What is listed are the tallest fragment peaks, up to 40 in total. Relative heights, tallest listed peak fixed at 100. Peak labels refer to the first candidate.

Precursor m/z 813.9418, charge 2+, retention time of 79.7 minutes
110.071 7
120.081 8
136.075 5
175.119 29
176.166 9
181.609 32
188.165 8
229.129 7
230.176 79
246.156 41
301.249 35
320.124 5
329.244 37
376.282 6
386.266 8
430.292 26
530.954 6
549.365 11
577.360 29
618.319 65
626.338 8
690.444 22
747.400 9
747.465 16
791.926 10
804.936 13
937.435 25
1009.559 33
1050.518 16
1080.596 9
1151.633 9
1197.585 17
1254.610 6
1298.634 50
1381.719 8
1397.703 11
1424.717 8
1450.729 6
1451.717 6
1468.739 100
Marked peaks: [(120.081, "imm F"), (175.119, "y1"), (229.129, "y2-NH3"), (246.156, "y2"), (301.249, "a1"), (320.124, "int. GFD"), (329.244, "b1"), (430.292, "b2"), (549.365, "a3"), (577.360, "b3"), (618.319, "y6"), (690.444, "b4"), (747.465, "b5"), (804.936, "p-H2O²⁺"), (937.435, "y9"), (1009.559, "b7"), (1050.518, "y10"), (1080.596, "b8"), (1151.633, "b9"), (1197.585, "y11"), (1298.634, "y12"), (1381.719, "b11")]
Putative peptide: [TMT6plex]-VTFLGFDAATEAR
Confidence: firm
Calculated mass: 1625.8616 Da; Mass error: +4.6 ppm; Source protein: UPF0304 protein YfbU (yfbU, Q8XCV1); Species: Escherichia coli; Order taken from the database: F6-D7, T10-E11

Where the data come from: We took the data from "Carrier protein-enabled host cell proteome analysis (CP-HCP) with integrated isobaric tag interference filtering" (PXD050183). The specimen is from Escherichia coli. Sample details: strain: DH5-alpha; material: cell lysate digest; medium: LB broth. Proteolytic enzyme: trypsin. Mass spectrometer Orbitrap Fusion, fragmentation HCD.